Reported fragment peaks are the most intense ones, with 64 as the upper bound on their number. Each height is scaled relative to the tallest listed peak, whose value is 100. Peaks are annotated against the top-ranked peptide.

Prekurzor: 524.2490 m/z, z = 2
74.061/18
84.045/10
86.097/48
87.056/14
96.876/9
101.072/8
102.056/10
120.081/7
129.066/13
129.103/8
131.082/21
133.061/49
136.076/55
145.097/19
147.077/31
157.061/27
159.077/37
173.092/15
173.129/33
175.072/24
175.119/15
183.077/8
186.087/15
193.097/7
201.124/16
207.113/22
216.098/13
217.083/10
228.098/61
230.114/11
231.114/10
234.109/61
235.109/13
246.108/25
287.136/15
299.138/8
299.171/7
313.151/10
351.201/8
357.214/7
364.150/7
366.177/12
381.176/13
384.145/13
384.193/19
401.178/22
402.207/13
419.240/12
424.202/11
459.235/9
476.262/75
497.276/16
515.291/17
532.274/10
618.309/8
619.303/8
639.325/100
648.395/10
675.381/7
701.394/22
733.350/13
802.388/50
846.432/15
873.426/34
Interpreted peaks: 175.119 (y1 +R), 419.240 (y3 +PF), 476.262 (y4 +G), 639.325 (y5 +Y), 802.388 (y6 +Y), 873.426 (y7 +A), 175.072 (b2 +SS), 246.108 (b3 +A), 459.235 (y4-NH3), 157.061 (b2-H2O), 228.098 (b3-H2O), 147.077 (a2), 131.082 (internal-SA-CO), 159.077 (internal-SA), 207.113 (internal-AY-CO), 235.109 (internal-AY), 120.081 (imm(F)), 136.076 (imm(Y))
Matches: {"SSAYYGPFR": "99%"}
Precursor error: +1.2 ppm; Bonds covered: 6 of 8

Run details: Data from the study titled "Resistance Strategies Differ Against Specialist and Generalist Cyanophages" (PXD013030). Digestion was done with trypsin. Measured on Q Exactive (HCD).